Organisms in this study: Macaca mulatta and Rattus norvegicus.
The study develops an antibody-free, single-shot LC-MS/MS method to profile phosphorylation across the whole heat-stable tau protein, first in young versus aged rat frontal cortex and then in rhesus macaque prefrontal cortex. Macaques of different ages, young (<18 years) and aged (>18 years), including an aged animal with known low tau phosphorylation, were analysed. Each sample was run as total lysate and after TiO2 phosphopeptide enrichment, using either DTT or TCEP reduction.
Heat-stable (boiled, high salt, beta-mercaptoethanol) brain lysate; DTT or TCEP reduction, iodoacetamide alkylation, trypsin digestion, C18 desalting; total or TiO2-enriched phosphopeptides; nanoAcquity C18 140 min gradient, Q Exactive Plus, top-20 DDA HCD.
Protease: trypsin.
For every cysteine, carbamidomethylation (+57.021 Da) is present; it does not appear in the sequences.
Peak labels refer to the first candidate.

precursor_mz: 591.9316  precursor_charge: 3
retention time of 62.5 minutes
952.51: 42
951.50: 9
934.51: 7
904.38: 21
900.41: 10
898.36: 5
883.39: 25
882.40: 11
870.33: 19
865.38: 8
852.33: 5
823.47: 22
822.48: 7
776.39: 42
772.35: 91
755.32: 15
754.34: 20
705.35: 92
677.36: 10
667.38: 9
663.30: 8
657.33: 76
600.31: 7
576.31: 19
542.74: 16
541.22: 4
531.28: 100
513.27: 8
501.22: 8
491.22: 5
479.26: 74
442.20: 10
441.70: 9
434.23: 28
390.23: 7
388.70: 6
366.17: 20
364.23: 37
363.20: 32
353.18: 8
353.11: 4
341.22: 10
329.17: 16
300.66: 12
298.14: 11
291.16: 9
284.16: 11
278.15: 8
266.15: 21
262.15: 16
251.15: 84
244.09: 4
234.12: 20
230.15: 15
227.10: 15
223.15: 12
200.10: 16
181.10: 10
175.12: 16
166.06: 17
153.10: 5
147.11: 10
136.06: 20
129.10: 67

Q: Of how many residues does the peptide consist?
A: It contains 16 residues.

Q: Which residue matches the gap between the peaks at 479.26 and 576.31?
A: Gap: 97.05 | Match: proline (P) | Residue mass: 97.05

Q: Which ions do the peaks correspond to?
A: 175.12 is y(1); 262.15 is y(2); 363.20 is y(3); 434.23 is y(4); 531.28 is y(5); 266.15 is y(5)^2; 870.33 is y(8); 251.15 is b(2); 364.23 is b(3); 479.26 is b(4); 576.31 is b(5); 705.35 is b(6); 353.18 is b(6)^2; 776.39 is b(7); 388.70 is b(7)^2; 513.27 is y(5)-H2O; 600.31 is y(6)-H3PO4; 300.66 is y(6)-H3PO4^2; 657.33 is y(7)-H3PO4; 329.17 is y(7)-H3PO4^2; 772.35 is y(8)-H3PO4; 852.33 is y(8)-H2O; 900.41 is y(9)-H3PO4; 223.15 is a(2); 677.36 is a(6); 200.10 is internal-AQ; 227.10 is internal-PE; 244.09 is internal-QD; 298.14 is internal-PEA; 366.17 is internal-HID; 541.22 is internal-PEAQD

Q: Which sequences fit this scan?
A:
- IHIDPEAQDGS[Phospho]PATSR, firm, 99%

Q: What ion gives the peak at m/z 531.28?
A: At m/z 531.28 the ion is y(5), which denotes the last 5 residues (PATSR), charge 1+.

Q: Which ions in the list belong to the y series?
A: y1, y2, y3, y4, y5 and y8.

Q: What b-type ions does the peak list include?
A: b2, b3, b4, b5, b6 and b7.

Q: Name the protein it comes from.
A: PDZ and LIM domain protein 4 (Pdlim4, P36202, Rattus norvegicus), residues 101 to 116.